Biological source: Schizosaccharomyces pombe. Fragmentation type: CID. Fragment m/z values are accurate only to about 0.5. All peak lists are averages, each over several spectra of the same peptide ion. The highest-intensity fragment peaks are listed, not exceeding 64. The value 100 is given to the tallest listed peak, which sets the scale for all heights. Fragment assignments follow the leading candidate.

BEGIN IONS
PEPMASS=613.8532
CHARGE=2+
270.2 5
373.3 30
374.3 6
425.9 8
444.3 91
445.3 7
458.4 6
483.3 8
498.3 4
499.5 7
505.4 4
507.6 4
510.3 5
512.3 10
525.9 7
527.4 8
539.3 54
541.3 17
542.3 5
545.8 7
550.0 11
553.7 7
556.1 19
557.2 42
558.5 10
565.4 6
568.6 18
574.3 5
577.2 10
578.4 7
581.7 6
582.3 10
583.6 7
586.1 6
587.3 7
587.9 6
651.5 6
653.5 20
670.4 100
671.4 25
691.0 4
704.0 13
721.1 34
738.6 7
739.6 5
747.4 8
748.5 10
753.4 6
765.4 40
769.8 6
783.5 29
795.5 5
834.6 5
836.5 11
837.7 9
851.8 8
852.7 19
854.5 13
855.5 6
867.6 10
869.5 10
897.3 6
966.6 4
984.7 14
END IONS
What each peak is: 373.3 is y3+ +PEK, 444.3 is y4+ +A, 670.4 is y6+ +LI, 984.7 is y9+ +SNI, 854.5 is b8+, 966.6 is y9-H2O+, 539.3 is b5-H2O+, 765.4 is b7-H2O+, 836.5 is b8-H2O+, 557.2 is y5+ or b5+, 653.5 is y6-NH3+ or b6-NH3+, 783.5 is y7+ or b7+, 374.3 is y3+ 13C, 445.3 is y4+ 13C, 671.4 is y6+ 13C, 855.5 is b8+ 13C
Putative IDs:
1. ELSNILIAPEK	99%
Theoretical neutral mass: 1225.6918 Da
Backbone bonds with an ion: 4 of 10
Protein's organism: Schizosaccharomyces pombe